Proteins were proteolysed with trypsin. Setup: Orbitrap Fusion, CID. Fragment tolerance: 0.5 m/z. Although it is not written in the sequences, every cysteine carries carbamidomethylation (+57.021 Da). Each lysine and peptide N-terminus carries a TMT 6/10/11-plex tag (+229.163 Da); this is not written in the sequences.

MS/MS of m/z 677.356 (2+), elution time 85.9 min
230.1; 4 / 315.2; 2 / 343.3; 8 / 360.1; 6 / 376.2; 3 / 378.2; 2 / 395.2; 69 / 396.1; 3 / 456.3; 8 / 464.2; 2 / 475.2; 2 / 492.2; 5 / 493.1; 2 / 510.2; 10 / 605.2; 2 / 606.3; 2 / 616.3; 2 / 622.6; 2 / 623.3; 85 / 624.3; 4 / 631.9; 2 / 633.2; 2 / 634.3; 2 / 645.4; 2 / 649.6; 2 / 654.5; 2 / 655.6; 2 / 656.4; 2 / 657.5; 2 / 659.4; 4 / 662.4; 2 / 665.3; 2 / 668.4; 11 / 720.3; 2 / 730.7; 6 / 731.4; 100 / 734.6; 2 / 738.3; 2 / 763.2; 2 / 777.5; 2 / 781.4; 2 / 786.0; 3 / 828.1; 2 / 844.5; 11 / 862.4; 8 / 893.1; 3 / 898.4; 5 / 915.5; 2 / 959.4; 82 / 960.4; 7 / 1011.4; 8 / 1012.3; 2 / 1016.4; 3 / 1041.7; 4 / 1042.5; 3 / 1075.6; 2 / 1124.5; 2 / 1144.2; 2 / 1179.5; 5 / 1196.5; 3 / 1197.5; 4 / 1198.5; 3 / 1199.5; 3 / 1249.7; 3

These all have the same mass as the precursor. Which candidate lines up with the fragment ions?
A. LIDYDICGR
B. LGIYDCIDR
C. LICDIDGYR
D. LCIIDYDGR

Answer: C
Matched b and y ions per candidate: 6 for A, 3 for B, 14 for C and 7 for D.

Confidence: 0.99
Peak assignments: 343.3 b1, 395.2 y3, 396.1 y3 13C, 456.3 b2, 492.2 y4-H2O, 510.2 y4, 616.3 b3, 623.3 y5, 624.3 y5 13C, 668.4 prec-H2O 2+, 731.4 b4, 738.3 y6, 844.5 b5, 898.4 y7, 959.4 b6, 960.4 b6 13C, 1011.4 y8, 1012.3 y8 13C, 1016.4 b7, 1179.5 b8